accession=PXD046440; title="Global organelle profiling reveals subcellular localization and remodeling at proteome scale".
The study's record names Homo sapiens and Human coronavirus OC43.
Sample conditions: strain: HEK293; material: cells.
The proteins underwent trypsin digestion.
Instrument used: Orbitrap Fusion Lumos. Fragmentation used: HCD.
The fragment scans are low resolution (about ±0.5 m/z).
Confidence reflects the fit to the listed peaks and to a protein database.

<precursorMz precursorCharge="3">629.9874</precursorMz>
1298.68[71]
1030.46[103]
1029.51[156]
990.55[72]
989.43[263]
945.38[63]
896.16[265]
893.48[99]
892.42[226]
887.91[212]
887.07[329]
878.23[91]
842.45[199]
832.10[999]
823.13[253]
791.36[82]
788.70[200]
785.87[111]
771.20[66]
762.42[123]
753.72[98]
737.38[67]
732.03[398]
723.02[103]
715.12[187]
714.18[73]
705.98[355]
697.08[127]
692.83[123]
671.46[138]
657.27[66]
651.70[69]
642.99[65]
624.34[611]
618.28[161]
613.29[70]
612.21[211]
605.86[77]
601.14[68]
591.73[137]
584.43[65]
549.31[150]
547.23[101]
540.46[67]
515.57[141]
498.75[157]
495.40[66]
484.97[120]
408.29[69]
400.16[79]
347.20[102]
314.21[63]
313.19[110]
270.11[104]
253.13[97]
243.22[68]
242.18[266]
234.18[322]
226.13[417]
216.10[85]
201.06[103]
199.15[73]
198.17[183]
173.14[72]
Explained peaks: 234.18 [y2]; 347.20 [y3]; 547.23 [y5]; 791.36 [y7]; 892.42 [y8]; 1029.51 [y9]; 515.57 [y9^2]; 651.70 [y11^2]; 732.03 [y12^2]; 788.70 [y13^2]; 832.10 [y14^2]; 896.16 [y15^2]; 226.13 [b2]; 313.19 [b3]; 498.75 [b8^2]; 549.31 [b9^2]; 671.46 [b11^2]; 715.12 [b12^2]; 771.20 [b13^2]; 216.10 [y2-H2O]; 642.99 [y11-H2O^2]; 723.02 [y12-H2O^2]; 823.13 [y14-H2O^2]; 887.07 [y15-H2O^2]; 408.29 [b4-H2O]; 842.45 [b7-NH3]; 540.46 [b9-H2O^2]; 605.86 [b10-H2O^2]; 705.98 [b12-H2O^2]; 762.42 [b13-H2O^2]; 198.17 [a2]; 624.34 [p-H2O^3]; 893.48 [y8 M+1]; 1030.46 [y9 M+1]
Shortlist: {"PQSIC(cam)C(cam)LHTMLSLLSK": "confident"}
PTMs: carbamidomethylation on C5 and carbamidomethylation on C6; Formula: C80H138N22O24S3; Calculated monoisotopic mass: 1886.9416 Da; Error: -0.7 ppm; Explained intensity: 68%; From protein: Rab3 GTPase-activating protein non-catalytic subunit (RAB3GAP2, Q9H2M9); Precursor neutral mass: 1886.940 Da